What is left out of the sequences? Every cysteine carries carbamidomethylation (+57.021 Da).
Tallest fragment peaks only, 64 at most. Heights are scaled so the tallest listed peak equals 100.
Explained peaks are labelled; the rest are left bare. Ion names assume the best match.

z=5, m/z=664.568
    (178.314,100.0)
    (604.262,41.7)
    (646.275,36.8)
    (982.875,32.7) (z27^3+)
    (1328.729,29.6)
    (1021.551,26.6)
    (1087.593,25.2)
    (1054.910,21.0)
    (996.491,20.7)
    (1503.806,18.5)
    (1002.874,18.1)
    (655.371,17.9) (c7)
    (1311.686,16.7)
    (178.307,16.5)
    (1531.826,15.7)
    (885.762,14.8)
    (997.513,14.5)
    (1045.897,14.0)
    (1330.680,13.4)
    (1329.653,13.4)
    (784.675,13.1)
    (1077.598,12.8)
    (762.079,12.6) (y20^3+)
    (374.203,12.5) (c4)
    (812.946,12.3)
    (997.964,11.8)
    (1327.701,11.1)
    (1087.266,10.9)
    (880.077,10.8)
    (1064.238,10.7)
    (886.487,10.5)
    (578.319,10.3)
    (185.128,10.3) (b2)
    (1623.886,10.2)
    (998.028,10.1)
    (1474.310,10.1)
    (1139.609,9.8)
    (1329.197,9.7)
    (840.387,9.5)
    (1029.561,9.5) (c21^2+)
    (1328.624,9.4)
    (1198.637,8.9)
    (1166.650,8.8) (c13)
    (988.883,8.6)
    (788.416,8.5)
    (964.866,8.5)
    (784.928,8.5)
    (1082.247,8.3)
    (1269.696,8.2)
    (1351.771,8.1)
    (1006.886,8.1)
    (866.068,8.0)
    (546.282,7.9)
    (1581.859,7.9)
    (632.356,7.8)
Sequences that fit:
#1 IAGDAPLQGVLGGALTIPCHVHYLRPPPSRR 60%

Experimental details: Material from Homo sapiens was analysed. Conditions of this sample: material: frontal cortex; clinical group: Alzheimer disease; extract: sarkosyl-insoluble Tau fraction. The peptides come from proteins digested with trypsin. Mass spectrometer Orbitrap Fusion Lumos, fragmentation EThcD.